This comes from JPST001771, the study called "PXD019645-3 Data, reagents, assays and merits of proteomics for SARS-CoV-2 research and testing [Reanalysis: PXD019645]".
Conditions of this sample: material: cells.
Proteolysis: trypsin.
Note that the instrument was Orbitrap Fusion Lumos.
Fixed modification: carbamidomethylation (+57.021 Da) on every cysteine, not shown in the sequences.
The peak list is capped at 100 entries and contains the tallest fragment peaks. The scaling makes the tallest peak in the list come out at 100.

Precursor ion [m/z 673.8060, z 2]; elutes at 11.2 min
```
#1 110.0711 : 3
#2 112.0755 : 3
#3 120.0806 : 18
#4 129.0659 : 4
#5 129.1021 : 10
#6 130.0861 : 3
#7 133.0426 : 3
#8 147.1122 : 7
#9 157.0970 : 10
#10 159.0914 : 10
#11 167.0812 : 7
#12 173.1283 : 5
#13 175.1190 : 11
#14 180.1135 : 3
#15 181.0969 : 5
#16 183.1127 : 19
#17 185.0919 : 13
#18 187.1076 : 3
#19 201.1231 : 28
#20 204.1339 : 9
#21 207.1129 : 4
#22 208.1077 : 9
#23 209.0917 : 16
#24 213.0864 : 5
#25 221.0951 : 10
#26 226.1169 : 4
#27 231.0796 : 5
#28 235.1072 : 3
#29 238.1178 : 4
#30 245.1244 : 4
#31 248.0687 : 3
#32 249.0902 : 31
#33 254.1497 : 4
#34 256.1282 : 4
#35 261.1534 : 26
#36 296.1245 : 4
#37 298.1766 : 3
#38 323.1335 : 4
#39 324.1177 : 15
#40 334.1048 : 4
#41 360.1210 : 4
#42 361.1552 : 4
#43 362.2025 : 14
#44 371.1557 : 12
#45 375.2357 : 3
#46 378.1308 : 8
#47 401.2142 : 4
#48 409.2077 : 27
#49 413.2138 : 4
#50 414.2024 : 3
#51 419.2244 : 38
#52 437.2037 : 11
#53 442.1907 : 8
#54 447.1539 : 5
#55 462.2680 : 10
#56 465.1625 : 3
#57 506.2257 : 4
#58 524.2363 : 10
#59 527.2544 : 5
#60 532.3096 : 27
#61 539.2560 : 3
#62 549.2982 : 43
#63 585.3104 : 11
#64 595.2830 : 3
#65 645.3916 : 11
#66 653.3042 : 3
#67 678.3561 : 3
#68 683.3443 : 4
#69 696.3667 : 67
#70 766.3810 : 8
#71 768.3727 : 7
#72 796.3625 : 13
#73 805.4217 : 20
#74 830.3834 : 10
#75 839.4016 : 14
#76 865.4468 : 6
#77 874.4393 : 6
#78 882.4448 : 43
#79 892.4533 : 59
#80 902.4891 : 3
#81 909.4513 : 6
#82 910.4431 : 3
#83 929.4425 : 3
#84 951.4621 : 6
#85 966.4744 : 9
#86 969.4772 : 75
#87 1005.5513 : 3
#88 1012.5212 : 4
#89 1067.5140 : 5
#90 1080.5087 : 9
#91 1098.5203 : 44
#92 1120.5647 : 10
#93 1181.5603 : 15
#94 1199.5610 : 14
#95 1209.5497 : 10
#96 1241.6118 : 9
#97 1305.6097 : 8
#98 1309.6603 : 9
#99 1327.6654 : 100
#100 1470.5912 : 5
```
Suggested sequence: M[Oxidation]TESWFSSLSR
Assignment confidence: 99%
Theoretical neutral mass: 1345.5973 Da
Error: +0.1 ppm
Share of listed intensity explained: 37%
Bonds covered: 9 of 10
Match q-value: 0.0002
Observed mass: 1345.597 Da
Labelled peaks: immonium F 120.0806 | immonium W 159.0914 | y1 175.1190 | b2-64 185.0919 | a2 221.0951 | b2-18 231.0796 | y2-17 245.1244 | b2 249.0902 | b3-18 360.1210 | y3 375.2357 | b3 378.1308 | b4-18 447.1539 | y4 462.2680 | b4 465.1625 | y5 549.2982 | y6-18 678.3561 | y6 696.3667 | y7 882.4448 | y8-18 951.4621 | y8 969.4772 | y9-18 1080.5087 | y9 1098.5203 | y10-18 1181.5603 | y10 1199.5610
Looks chimeric with: QPDISCILGTGGK [z=2] - y1 147.1122 | y2 204.1339 | b2 226.1169 | y3 261.1534 | y4 362.2025 | y5 419.2244 | y6 532.3096 | y7 645.3916 | y8 805.4217 | y9 892.4533 | y11 1120.5647